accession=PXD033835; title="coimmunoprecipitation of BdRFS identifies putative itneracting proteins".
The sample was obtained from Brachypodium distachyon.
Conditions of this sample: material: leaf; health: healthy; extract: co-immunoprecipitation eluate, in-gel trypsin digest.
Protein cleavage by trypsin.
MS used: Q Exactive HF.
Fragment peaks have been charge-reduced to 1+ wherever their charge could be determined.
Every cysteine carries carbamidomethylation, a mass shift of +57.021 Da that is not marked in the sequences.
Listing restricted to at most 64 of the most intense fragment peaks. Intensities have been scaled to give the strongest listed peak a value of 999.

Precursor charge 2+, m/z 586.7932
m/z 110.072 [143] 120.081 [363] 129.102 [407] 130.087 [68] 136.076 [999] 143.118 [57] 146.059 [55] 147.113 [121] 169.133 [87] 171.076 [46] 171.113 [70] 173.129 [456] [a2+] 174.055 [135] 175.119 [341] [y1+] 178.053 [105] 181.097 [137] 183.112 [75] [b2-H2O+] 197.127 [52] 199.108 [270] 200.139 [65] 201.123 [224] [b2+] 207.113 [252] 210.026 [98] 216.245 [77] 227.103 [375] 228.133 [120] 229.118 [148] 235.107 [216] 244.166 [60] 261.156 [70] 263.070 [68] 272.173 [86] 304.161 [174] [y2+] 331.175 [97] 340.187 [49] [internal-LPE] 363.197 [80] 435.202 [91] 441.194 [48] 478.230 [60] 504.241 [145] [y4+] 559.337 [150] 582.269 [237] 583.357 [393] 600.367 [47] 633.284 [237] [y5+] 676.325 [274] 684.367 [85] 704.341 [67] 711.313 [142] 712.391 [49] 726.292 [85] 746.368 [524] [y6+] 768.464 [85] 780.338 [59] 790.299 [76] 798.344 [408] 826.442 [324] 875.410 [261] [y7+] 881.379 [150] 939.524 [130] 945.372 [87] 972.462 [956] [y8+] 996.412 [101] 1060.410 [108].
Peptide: SLPELEAEER (0.99)
Error: -0.2 ppm
Explained intensity: 30%
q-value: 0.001
From protein: Protein translocase subunit SecA (LOC100841935, I1HF07)
Order not shown by the fragments: S1-L2, A7-E8